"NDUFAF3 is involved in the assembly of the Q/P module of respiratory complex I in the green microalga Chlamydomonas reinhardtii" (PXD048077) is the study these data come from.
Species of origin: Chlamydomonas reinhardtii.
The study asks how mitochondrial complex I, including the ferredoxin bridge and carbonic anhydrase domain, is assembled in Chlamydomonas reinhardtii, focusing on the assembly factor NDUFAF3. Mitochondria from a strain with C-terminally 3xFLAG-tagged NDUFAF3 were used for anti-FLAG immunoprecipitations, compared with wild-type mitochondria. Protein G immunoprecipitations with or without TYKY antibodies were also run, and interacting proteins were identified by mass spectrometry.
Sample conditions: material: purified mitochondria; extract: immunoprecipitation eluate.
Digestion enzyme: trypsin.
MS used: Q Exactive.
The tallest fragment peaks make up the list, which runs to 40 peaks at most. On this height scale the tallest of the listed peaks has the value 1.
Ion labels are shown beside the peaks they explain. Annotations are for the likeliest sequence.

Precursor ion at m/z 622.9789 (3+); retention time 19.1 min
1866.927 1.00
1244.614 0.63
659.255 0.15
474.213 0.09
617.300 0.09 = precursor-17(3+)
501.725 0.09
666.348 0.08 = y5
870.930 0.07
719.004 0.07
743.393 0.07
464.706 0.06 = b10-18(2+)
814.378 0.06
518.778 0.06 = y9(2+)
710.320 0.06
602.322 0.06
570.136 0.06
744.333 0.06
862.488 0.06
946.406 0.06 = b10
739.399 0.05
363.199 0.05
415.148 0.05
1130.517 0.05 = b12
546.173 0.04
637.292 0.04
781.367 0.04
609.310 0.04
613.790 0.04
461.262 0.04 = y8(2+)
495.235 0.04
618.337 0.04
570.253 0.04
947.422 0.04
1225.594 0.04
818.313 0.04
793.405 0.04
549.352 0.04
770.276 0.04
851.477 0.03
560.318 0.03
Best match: KGAADEATSDALAKEYAR, 60%